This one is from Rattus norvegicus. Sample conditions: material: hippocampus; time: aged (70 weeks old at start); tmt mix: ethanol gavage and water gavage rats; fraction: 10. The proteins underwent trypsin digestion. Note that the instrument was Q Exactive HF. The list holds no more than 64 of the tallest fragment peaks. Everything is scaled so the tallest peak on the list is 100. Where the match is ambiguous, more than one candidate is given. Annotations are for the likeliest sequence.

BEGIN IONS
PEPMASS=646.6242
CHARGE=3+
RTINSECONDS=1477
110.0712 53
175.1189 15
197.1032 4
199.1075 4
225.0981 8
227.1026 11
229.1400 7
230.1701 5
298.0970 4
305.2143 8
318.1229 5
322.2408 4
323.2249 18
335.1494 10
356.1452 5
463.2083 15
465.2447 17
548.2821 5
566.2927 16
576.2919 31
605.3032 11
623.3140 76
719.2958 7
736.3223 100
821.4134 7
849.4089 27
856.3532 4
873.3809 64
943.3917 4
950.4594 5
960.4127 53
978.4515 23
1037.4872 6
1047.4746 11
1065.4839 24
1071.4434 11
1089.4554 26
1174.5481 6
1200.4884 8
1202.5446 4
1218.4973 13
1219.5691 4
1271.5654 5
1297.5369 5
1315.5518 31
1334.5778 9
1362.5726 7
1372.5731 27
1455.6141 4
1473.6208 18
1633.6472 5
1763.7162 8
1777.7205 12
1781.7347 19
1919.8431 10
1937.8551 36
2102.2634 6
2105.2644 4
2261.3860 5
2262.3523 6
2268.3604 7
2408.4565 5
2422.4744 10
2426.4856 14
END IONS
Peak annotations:
* 110.0712 = imm H
* 175.1189 = y1+
* 197.1032 = internal SH-CO
* 199.1075 = internal PE-CO
* 225.0981 = internal SH
* 227.1026 = internal PE
* 298.0970 = internal HC(+57.02)
* 305.2143 = intact tag
* 318.1229 = y2-NH3+
* 335.1494 = y2+
* 356.1452 = internal PEE
* 463.2083 = y3+
* 465.2447 = b1+
* 548.2821 = b2-H2O+
* 566.2927 = b2+
* 576.2919 = y4+
* 605.3032 = b3-H2O+
* 623.3140 = b3+
* 719.2958 = y5-NH3+
* 736.3223 = y5+
* 821.4134 = a5+
* 849.4089 = b5+
* 856.3532 = y6-NH3+
* 873.3809 = y6+
* 943.3917 = y7-NH3+
* 950.4594 = a6+
* 960.4127 = y7+
* 978.4515 = b6+
* 1037.4872 = a7+
* 1047.4746 = b7-H2O+
* 1065.4839 = b7+
* 1071.4434 = y8-H2O+
* 1089.4554 = y8+
* 1174.5481 = a8+
* 1200.4884 = y9-H2O+
* 1202.5446 = b8+
* 1218.4973 = y9+
* 1297.5369 = y10-H2O+
* 1315.5518 = y10+
* 1334.5778 = a9+
* 1362.5726 = b9+
* 1372.5731 = y11+
* 1455.6141 = y12-H2O+
* 1473.6208 = y12+
* 1937.8551 = p+
ID: (+304.21)-C(+57.02)TGPEESHC(+57.02)LQC(+57.02)R
Reliability: confident, 99%
Molecular formula: C70[13C]7H125N23[15N]2O27S3 | Theoretical neutral mass: 1936.8514 Da | Bond coverage: 12 of 12 | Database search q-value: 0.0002 | Protein match: Protein disulfide isomerase Creld1 (Creld1, Q4V7F2) | Location: 221-233